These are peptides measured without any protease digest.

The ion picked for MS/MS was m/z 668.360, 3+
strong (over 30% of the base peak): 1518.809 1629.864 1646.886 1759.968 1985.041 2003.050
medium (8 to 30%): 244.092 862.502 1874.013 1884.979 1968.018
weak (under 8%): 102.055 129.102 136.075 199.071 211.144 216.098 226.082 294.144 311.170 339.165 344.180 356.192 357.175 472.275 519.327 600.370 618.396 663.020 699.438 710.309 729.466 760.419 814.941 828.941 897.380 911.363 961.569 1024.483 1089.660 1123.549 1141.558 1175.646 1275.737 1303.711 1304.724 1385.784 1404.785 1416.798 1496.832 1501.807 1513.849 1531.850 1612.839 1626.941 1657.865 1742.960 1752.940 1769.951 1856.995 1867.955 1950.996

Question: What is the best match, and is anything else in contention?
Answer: ENIQNEWKVYVKKPLD
Certainty: very strong, 99%
Not ruled out: none close

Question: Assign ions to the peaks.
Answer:
102.055  a1
136.075  immonium Y
211.144  internal PL
216.098  a2
226.082  b2-H2O
244.092  b2
339.165  b3-H2O
344.180  y3
356.192  internal NIQ
357.175  b3
472.275  y4
519.327  internal YVKK
600.370  y5
699.438  y6
710.309  b6-H2O
814.941  y13-H2O 2+
862.502  y7
961.569  y8
1024.483  b8-H2O
1089.660  y9
1123.549  b9-H2O
1141.558  b9
1275.737  y10
1404.785  y11
1501.807  y12-NH3
1629.864  y13-NH3
1646.886  y13
1759.968  y14
1856.995  y15-NH3
1874.013  y15
2003.050  precursor

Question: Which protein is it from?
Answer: FAT atypical cadherin 1 (FAT1, A0A3Q1M5W5), residues 2970 to 2985.